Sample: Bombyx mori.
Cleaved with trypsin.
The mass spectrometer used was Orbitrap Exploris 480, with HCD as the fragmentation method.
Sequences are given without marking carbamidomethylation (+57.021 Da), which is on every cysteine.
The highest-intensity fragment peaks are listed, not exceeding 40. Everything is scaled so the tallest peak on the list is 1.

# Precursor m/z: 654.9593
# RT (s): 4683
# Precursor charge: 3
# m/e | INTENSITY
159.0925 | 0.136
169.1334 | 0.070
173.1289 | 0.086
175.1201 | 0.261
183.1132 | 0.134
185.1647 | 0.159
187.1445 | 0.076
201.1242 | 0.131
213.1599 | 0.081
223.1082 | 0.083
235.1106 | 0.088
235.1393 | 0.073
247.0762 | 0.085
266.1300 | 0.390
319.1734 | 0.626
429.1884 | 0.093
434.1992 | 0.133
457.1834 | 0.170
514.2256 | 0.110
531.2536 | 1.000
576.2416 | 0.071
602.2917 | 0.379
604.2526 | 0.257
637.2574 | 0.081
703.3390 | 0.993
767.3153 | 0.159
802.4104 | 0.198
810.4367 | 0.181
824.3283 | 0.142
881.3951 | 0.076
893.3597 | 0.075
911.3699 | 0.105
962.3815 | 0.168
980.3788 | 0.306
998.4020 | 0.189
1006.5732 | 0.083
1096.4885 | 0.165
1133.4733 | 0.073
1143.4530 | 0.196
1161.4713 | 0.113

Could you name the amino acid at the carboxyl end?
Arginine, symbol R.

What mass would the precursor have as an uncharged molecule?
1961.856 Da. Working: subtract the proton mass 1.00728 from the m/z, then multiply by 3.

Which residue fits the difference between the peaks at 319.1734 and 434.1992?
Here the gap is 115.0258, a match for aspartate (D) with its residue mass of 115.0269.

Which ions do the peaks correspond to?
175.1201  y1
319.1734  y3
434.1992  y4
531.2536  y5
266.1300  y5++
602.2917  y6
703.3390  y7
802.4104  y8
457.1834  b4
604.2526  b5
767.3153  b6
911.3699  b8
998.4020  b9
1161.4713  b10
514.2256  y5-NH3
893.3597  b8-H2O
1143.4530  b10-H2O
235.1106  a2
429.1884  a4
1133.4733  a10
173.1289  internal-VT-CO
183.1132  internal-VT-H2O
201.1242  internal-VT

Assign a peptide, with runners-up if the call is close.
DFGHFYGSSYVTAPDGSR (99%)